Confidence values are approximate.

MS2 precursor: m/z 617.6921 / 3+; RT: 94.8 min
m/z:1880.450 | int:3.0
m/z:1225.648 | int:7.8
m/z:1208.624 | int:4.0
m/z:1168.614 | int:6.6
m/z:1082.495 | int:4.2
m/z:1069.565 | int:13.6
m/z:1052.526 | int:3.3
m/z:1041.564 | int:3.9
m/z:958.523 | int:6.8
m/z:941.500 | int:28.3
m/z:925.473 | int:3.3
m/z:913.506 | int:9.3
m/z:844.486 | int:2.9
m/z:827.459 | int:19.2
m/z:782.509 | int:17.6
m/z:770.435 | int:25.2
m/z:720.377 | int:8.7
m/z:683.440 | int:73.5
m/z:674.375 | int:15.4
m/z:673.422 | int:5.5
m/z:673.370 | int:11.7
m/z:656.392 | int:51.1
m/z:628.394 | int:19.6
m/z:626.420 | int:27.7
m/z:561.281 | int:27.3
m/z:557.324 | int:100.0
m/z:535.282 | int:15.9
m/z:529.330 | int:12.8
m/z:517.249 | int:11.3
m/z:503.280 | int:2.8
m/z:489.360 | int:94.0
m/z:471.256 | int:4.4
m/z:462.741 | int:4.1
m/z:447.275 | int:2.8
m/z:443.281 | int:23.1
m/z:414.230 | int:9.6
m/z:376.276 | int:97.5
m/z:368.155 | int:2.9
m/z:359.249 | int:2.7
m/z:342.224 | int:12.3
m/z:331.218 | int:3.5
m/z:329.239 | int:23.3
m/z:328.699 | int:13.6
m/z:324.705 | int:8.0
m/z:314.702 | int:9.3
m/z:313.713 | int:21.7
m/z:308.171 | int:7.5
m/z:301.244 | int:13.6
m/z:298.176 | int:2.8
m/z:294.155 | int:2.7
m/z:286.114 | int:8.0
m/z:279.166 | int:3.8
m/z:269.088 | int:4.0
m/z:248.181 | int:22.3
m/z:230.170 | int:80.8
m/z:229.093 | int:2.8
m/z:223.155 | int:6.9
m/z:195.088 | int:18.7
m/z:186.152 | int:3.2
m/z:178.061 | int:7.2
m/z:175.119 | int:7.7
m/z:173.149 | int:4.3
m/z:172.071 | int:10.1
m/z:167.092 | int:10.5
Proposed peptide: [TMT6plex]-VNNVNGNQVGHLK[TMT6plex] (confident, 99%)
Chemical formula: C74[13C]8H137N23[15N]2O23
Monoisotopic mass: 1850.0528 Da
Precursor error: +0.9 ppm
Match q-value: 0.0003
Protein: Helicase-like transcription factor (HLTF, Q14527)
Protein positions: 100-112
Organism: Homo sapiens
Assigned peaks:
m/z:1880.450 | int:3.0 | id:?
m/z:1225.648 | int:7.8 | id:b_10
m/z:1208.624 | int:4.0 | id:b_10-NH3
m/z:1168.614 | int:6.6 | id:?
m/z:1082.495 | int:4.2 | id:?
m/z:1069.565 | int:13.6 | id:b_8
m/z:1052.526 | int:3.3 | id:b_8-NH3
m/z:1041.564 | int:3.9 | id:a_8
m/z:958.523 | int:6.8 | id:?
m/z:941.500 | int:28.3 | id:b_7
m/z:925.473 | int:3.3 | id:?
m/z:913.506 | int:9.3 | id:a_7
m/z:844.486 | int:2.9 | id:?
m/z:827.459 | int:19.2 | id:b_6
m/z:782.509 | int:17.6 | id:y_5
m/z:770.435 | int:25.2 | id:b_5
m/z:720.377 | int:8.7 | id:?
m/z:683.440 | int:73.5 | id:y_4
m/z:674.375 | int:15.4 | id:?
m/z:673.422 | int:5.5 | id:?
m/z:673.370 | int:11.7 | id:?
m/z:656.392 | int:51.1 | id:b_4
m/z:628.394 | int:19.6 | id:a_4
m/z:626.420 | int:27.7 | id:y_3
m/z:561.281 | int:27.3 | id:?
m/z:557.324 | int:100.0 | id:b_3
m/z:535.282 | int:15.9 | id:?
m/z:529.330 | int:12.8 | id:a_3
m/z:517.249 | int:11.3 | id:?
m/z:503.280 | int:2.8 | id:?
m/z:489.360 | int:94.0 | id:y_2
m/z:471.256 | int:4.4 | id:?
m/z:462.741 | int:4.1 | id:?
m/z:447.275 | int:2.8 | id:y_6-NH3++
m/z:443.281 | int:23.1 | id:b_2
m/z:414.230 | int:9.6 | id:?
m/z:376.276 | int:97.5 | id:y_1
m/z:368.155 | int:2.9 | id:?
m/z:359.249 | int:2.7 | id:y_1-NH3
m/z:342.224 | int:12.3 | id:y_4++
m/z:331.218 | int:3.5 | id:?
m/z:329.239 | int:23.3 | id:b_1
m/z:328.699 | int:13.6 | id:?
m/z:324.705 | int:8.0 | id:?
m/z:314.702 | int:9.3 | id:?
m/z:313.713 | int:21.7 | id:y_3++
m/z:308.171 | int:7.5 | id:internal GHL
m/z:301.244 | int:13.6 | id:a_1
m/z:298.176 | int:2.8 | id:?
m/z:294.155 | int:2.7 | id:internal VGH
m/z:286.114 | int:8.0 | id:internal NGN
m/z:279.166 | int:3.8 | id:?
m/z:269.088 | int:4.0 | id:?
m/z:248.181 | int:22.3 | id:?
m/z:230.170 | int:80.8 | id:intact tag
m/z:229.093 | int:2.8 | id:internal NN
m/z:223.155 | int:6.9 | id:?
m/z:195.088 | int:18.7 | id:internal GH
m/z:186.152 | int:3.2 | id:?
m/z:178.061 | int:7.2 | id:?
m/z:175.119 | int:7.7 | id:?
m/z:173.149 | int:4.3 | id:?
m/z:172.071 | int:10.1 | id:internal NG
m/z:167.092 | int:10.5 | id:internal GH-CO

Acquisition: Source organism: Homo sapiens. Experimental condition: material: lung tissue; clinical group: never-smoker lung adenocarcinoma without EGFR or ALK alteration; extract: tryptic peptides, high-pH reversed-phase fraction, global proteome; fraction: 5. The sample was digested using trypsin. The peptide ions were fragmented by HCD; the mass spectrometer was Q Exactive.